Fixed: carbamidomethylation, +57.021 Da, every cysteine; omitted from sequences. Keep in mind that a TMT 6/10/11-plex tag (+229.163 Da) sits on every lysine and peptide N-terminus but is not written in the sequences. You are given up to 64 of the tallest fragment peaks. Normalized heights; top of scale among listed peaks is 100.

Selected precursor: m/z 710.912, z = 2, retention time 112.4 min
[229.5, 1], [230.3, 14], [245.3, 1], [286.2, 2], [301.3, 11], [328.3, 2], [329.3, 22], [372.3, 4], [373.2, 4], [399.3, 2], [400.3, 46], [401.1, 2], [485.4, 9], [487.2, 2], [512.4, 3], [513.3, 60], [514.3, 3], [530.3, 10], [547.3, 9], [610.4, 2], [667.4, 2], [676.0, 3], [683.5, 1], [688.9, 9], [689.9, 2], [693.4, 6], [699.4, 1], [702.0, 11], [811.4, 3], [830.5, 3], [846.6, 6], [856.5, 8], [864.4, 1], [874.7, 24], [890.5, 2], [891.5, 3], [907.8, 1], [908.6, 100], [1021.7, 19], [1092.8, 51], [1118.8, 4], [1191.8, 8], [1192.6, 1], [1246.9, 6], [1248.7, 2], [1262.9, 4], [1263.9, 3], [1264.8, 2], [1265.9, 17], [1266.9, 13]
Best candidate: VALPTYPFQR, firm, 99%
Chemical formula: C65[13C]4H106N15[15N]O16 | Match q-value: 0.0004
Annotation:
y7: 908.6
b3: 513.3
y9: 1092.8
b2: 400.3
b6: 874.7
b1: 329.3
y8: 1021.7
precursor-H2O++: 702.0
a1: 301.3
y4-NH3: 530.3
y4: 547.3
a3: 485.4
b6-H2O: 856.5
a6: 846.6
b9: 1246.9
b8: 1118.8
a2: 372.3
b3 13C: 514.3
y7-NH3: 891.5
y6: 811.4
y7-H2O: 890.5

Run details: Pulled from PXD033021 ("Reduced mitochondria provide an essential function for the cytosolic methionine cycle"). Sample species: Paratrimastix pyriformis. The digest was prepared with trypsin. Run on Orbitrap Fusion, fragmented with CID. Fragment masses are of low resolution, good to about 0.5 m/z.